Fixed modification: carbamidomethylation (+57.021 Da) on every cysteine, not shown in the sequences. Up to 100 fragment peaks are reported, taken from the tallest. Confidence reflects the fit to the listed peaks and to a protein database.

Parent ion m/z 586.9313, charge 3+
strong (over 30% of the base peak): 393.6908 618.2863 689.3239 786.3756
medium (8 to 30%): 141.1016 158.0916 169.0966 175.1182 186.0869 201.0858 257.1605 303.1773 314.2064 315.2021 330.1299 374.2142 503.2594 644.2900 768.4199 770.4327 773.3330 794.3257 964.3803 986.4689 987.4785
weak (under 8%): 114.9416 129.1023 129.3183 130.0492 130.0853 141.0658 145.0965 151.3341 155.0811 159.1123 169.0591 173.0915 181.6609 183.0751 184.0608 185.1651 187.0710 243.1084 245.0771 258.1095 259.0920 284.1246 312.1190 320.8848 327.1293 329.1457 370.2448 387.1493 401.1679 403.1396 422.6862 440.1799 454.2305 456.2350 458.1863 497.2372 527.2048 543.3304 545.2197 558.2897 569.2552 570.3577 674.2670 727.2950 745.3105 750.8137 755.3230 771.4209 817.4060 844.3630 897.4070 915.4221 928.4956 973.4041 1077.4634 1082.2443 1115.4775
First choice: VSAGEAEEAEPADEGAAR (99%)
Modifications: none
Monoisotopic mass: 1757.7704 Da
Precursor mass error: +0.9 ppm
Backbone bonds with an ion: 9 of 17
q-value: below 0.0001
Protein match: Trigger factor (tig, P9WG55)
Position in protein: 441-458
Residues whose order the peaks leave open: V1-E7, G15-A17
Interpreted peaks: y8 (786.3756), y8^2 (393.6908), y6 (618.2863), y7 (689.3239), y1 (175.1182), y5 (503.2594), y4 (374.2142), y1-NH3 (158.0916), y10 (986.4689), EA internal (201.0858), EAE internal (330.1299), b8 (773.3330), b7 (644.2900), b2-H2O (169.0966), PAD internal (284.1246), b9 (844.3630), y9 (915.4221), AGE internal (258.1095), b10 (973.4041), EAE-H2O internal (312.1190), AGEA internal (329.1457), b8-H2O (755.3230), y9-H2O (897.4070), AEEA internal (401.1679), b6-H2O (497.2372), EA-CO internal (173.0915), EE internal (259.0920), a2 (159.1123), EA-H2O internal (183.0751), GEAE internal (387.1493), GE internal (187.0710), DE internal (245.0771)
Likely interfering peptide: NAGCPLGADPAK, charge 2, m/z 585.78; its peaks: b2 (186.0869), b3 (243.1084), y3 (315.2021), b4 (403.1396), y6 (558.2897)

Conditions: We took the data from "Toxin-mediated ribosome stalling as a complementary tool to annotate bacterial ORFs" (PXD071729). Origin (species): Mycobacterium tuberculosis H37Rv. Protease used: trypsin. Acquisition was done on Orbitrap Eclipse.